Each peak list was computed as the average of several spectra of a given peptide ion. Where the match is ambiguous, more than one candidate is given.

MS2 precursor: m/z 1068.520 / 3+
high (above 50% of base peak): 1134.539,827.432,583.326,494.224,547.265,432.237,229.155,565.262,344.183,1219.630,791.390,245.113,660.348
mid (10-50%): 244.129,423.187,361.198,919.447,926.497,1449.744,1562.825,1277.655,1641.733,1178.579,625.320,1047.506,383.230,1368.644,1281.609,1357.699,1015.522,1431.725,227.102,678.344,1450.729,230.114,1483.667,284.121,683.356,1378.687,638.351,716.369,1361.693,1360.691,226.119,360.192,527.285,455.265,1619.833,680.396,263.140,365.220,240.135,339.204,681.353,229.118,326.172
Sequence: Q(pyro)VDPAALTVHYVTALGTDSFSQQMLDAWR
Reliability: 0.99
Formula: C143H215N37O45S
Monoisotopic mass: 3202.5393 Da
Intensity explained: 59%
Labelled peaks:
229.118  LD internal
240.135  PAA internal
263.140  YV internal
284.121  DPA internal
361.198  y2
423.187  b4
432.237  y3
494.224  b5
547.265  y4
565.262  b6
660.348  y5
678.344  b7
716.369  b14-18^2+
791.390  y6
919.447  y7
1015.522  b10
1047.506  y8
1134.539  y9
1178.579  b11
1277.655  b12
1281.609  y10
1360.691  b13-18
1361.693  b13-17
1368.644  y11
1378.687  b13
1431.725  b14-18
1449.744  b14
1450.729  b14 13C
1483.667  y12
1562.825  b15
1619.833  b16
1641.733  y14

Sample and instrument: The material is from Escherichia coli. Precursor fragmentation: HCD.